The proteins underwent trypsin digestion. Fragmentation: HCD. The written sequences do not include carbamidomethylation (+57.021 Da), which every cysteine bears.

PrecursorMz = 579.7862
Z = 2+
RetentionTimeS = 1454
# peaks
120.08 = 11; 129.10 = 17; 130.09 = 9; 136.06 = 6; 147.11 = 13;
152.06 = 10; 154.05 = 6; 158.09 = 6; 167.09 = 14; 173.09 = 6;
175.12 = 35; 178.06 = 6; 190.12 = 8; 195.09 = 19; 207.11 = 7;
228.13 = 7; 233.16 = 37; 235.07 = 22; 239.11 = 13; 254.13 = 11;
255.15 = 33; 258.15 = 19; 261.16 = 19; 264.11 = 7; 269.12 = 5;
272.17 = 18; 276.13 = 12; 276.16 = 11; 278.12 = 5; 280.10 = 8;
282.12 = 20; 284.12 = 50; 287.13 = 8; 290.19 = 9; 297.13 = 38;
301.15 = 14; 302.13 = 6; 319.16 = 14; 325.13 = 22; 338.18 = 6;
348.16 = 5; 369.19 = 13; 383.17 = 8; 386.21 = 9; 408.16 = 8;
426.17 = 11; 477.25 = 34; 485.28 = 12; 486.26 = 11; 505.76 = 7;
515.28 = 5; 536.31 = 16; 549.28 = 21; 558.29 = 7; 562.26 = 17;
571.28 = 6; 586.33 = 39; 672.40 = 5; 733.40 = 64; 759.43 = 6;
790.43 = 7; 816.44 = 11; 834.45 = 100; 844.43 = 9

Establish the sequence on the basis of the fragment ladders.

The uncharged mass of the precursor at m/z 579.7862 (2+) is 1157.558 Da.

y ladder from the C-terminus, baseline water + proton = 19.018:
y1 175.12: +156.10 = R
y2 272.17: +97.05 = P
y3 386.21: +114.04 = N
y4 485.28: +99.07 = V
y5 586.33: +101.05 = T
y6 733.40: +147.07 = F
y7 834.45: +101.05 = T
MH+ - last y ion: 324.12 = a gap, not read here

b ladder (N-terminus first), start = proton (1.007):
b(n) 325.13: +324.12 = a gap, not read here
b(n) 426.17: +101.04 = T

These singly charged ions give only part of the sequence: <324.12>TFTVNPR.

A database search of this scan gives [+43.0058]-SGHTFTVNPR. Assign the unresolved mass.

- [+43.0058]-SGH: calculated 324.118, observed 324.12
The peptide's calculated mass is 1157.558 Da.

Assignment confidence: 99%
Ion assignments:
| m/z | ion |
|---|---|
| 175.12 | y1 +R |
| 272.17 | y2 +P |
| 386.21 | y3 +N |
| 485.28 | y4 +V |
| 586.33 | y5 +T |
| 733.40 | y6 +F |
| 834.45 | y7 +T |
| 486.26 | y8++ +H |
| 325.13 | b3 +[+43.0058]-SGH |
| 426.17 | b4 +T |
| 158.09 | y1-NH3 |
| 255.15 | y2-NH3 |
| 369.19 | y3-NH3 |
| 816.44 | y7-H2O |
| 477.25 | y8-H2O++ |
| 505.76 | y9-H2O++ |
| 408.16 | b4-H2O |
| 297.13 | a3 |
| 167.09 | internal GH-CO |
| 195.09 | internal GH |
| 239.11 | internal HT |
| 120.08 | imm F |